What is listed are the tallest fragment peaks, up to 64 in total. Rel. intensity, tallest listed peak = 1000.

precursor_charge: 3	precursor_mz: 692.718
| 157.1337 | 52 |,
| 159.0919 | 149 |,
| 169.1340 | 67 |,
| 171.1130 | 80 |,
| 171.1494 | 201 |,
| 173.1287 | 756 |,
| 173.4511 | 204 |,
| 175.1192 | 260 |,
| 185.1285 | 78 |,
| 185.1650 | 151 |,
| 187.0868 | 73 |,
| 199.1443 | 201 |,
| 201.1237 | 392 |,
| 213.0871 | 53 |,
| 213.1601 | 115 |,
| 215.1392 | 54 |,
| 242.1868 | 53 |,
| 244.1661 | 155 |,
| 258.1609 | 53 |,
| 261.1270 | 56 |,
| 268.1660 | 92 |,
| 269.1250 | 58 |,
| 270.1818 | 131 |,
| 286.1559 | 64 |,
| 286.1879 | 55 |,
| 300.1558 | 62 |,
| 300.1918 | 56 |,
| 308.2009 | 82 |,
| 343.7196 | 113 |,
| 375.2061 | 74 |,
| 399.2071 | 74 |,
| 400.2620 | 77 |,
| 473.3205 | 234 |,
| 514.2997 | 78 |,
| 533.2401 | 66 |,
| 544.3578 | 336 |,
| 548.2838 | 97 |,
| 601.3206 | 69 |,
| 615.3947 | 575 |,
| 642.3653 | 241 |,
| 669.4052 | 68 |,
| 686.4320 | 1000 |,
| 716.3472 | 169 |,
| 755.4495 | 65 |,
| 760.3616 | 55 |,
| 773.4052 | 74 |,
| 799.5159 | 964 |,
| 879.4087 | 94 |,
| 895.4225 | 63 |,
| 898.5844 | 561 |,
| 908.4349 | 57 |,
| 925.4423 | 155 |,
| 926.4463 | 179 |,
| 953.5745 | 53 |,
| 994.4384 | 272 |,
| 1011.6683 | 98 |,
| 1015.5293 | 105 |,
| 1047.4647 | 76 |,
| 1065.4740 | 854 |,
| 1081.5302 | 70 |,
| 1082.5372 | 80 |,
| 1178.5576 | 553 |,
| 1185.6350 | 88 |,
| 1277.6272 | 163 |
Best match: KLETEDYDAIVLAAAGLKR (confidence 99%)
Chemical formula: C92H154N24O30
Explained intensity: 62%
Bonds covered: 13 of 18
Protein: Porphobilinogen deaminase (hemC, Q8RFP5)
Taxon: Fusobacterium nucleatum
Observed mass: 2075.132 Da
Order not shown by the fragments: K1-L2, E3-E5, G16-K18
Peak identities:
| 157.1337 | 52 | [int AI-28],
| 159.0919 | 149 | [unassigned],
| 169.1340 | 67 | [unassigned],
| 171.1130 | 80 | [int GL],
| 171.1494 | 201 | [unassigned],
| 173.1287 | 756 | [unassigned],
| 173.4511 | 204 | [unassigned],
| 175.1192 | 260 | [y1],
| 185.1285 | 78 | [int AI],
| 185.1650 | 151 | [int IV-28],
| 187.0868 | 73 | [unassigned],
| 199.1443 | 201 | [unassigned],
| 201.1237 | 392 | [unassigned],
| 213.0871 | 53 | [unassigned],
| 213.1601 | 115 | [int IV],
| 215.1392 | 54 | [unassigned],
| 242.1868 | 53 | [b2],
| 244.1661 | 155 | [unassigned],
| 258.1609 | 53 | [unassigned],
| 261.1270 | 56 | [unassigned],
| 268.1660 | 92 | [unassigned],
| 269.1250 | 58 | [unassigned],
| 270.1818 | 131 | [unassigned],
| 286.1559 | 64 | [unassigned],
| 286.1879 | 55 | [y2-17],
| 300.1558 | 62 | [int DAI],
| 300.1918 | 56 | [unassigned],
| 308.2009 | 82 | [y6^2+],
| 343.7196 | 113 | [y7^2+],
| 375.2061 | 74 | [unassigned],
| 399.2071 | 74 | [unassigned],
| 400.2620 | 77 | [y8^2+],
| 473.3205 | 234 | [y4],
| 514.2997 | 78 | [unassigned],
| 533.2401 | 66 | [b9^2+],
| 544.3578 | 336 | [y5],
| 548.2838 | 97 | [unassigned],
| 601.3206 | 69 | [b5],
| 615.3947 | 575 | [y6],
| 642.3653 | 241 | [unassigned],
| 669.4052 | 68 | [y7-17],
| 686.4320 | 1000 | [y7],
| 716.3472 | 169 | [b6],
| 755.4495 | 65 | [unassigned],
| 760.3616 | 55 | [unassigned],
| 773.4052 | 74 | [unassigned],
| 799.5159 | 964 | [y8],
| 879.4087 | 94 | [b7],
| 895.4225 | 63 | [unassigned],
| 898.5844 | 561 | [y9],
| 908.4349 | 57 | [unassigned],
| 925.4423 | 155 | [unassigned],
| 926.4463 | 179 | [unassigned],
| 953.5745 | 53 | [unassigned],
| 994.4384 | 272 | [b8],
| 1011.6683 | 98 | [y10],
| 1015.5293 | 105 | [unassigned],
| 1047.4647 | 76 | [b9-18],
| 1065.4740 | 854 | [b9],
| 1081.5302 | 70 | [unassigned],
| 1082.5372 | 80 | [unassigned],
| 1178.5576 | 553 | [b10],
| 1185.6350 | 88 | [unassigned],
| 1277.6272 | 163 | [b11]

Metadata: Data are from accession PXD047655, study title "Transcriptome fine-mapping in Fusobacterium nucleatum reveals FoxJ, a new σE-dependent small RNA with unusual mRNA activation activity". Derived from Fusobacterium nucleatum subsp. nucleatum ATCC 23726. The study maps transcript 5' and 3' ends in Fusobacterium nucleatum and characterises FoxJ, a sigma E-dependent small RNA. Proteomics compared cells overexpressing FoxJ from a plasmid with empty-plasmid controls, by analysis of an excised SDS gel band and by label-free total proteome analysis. Proteins were subjected to digestion with trypsin. The peptide ions were fragmented by HCD; the mass spectrometer was Orbitrap Fusion.